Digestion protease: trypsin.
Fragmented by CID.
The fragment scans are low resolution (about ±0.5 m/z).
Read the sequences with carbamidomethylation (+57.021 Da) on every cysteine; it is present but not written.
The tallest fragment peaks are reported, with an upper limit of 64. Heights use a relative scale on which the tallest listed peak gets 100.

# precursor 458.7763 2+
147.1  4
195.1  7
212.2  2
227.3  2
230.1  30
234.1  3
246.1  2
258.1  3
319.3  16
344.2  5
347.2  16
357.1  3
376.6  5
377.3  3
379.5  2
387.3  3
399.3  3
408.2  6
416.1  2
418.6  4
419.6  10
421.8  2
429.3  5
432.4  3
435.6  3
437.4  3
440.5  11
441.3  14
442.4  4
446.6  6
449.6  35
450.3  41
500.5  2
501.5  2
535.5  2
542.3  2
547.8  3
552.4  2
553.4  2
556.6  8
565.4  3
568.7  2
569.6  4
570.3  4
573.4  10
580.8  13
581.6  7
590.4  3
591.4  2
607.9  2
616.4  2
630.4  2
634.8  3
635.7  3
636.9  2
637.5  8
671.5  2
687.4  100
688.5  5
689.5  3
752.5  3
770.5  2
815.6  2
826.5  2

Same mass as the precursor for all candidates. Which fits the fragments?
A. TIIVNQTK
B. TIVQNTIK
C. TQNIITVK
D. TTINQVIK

Selected: C, TQNIITVK. Matched b and y fragment ions: 6 for A, 6 for B, 12 for C and 4 for D.

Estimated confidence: 0.99
Peak labels:
147.1 y1 +K
347.2 y3 +TV
573.4 y5 +II
687.4 y6 +N
230.1 b2 +TQ
344.2 b3 +N
570.3 b5 +II
212.2 b2-H2O
553.4 b5-NH3
752.5 b7-H2O
429.3 a4
449.6 precursor-H2O++
688.5 y6 isotope